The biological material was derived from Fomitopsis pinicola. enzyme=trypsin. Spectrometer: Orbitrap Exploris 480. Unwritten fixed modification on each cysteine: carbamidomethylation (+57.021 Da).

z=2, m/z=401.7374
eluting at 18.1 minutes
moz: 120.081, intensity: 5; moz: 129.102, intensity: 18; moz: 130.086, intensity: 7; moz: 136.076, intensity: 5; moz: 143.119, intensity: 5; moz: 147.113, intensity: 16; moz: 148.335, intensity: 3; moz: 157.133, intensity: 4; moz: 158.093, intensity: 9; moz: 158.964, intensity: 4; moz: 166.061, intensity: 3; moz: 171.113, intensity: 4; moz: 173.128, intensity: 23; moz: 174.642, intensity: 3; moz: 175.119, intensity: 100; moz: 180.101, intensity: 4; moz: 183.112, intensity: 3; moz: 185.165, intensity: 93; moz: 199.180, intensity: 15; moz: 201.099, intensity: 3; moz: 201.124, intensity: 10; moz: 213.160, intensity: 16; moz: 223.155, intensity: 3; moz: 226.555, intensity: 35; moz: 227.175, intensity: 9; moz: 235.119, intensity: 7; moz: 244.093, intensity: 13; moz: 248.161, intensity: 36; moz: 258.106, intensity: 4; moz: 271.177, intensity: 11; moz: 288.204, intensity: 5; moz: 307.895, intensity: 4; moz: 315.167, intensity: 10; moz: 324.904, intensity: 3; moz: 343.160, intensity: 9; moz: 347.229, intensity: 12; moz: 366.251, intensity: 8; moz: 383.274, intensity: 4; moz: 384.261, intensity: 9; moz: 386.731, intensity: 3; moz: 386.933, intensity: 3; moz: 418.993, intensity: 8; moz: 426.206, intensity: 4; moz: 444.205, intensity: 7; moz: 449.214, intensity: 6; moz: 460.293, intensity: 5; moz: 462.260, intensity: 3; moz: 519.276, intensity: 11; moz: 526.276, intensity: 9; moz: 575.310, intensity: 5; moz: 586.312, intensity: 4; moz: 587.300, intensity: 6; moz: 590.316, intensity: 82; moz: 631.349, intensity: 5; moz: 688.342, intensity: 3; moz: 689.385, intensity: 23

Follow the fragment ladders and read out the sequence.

Taking the precursor at m/z 401.7374 with its charge of 2+, we get a neutral mass of 801.460 Da.

The y ladder begins at 19.018 (water plus a proton) and is read from the C-terminus:
y1 147.113: +128.095 = K
y2 248.161: +101.048 = T
y3 347.229: +99.068 = V
y4 462.260: +115.031 = D
y5 519.276: +57.016 = G
y6 590.316: +71.040 = A
y7 689.385: +99.069 = V
How far from the last y ion to MH+? 113.08 = L/I

The match is LVAGDVTK (calculated mass 801.460 Da). The steps do not tell L from I, so the letters chosen there are not shown by the ladders.

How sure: confident, 99%
Fragment matches: [(185.165, "a2"), (590.316, "y6"), (248.161, "y2"), (173.128, "VT-CO internal"), (689.385, "y7"), (129.102, "y1-H2O"), (147.113, "y1"), (213.160, "b2"), (244.093, "AGD internal"), (347.229, "y3"), (519.276, "y5"), (201.124, "VT internal"), (343.160, "VAGD internal"), (130.086, "y1-NH3"), (143.119, "VA-CO internal"), (171.113, "VA internal"), (183.112, "VT-H2O internal"), (462.260, "y4")]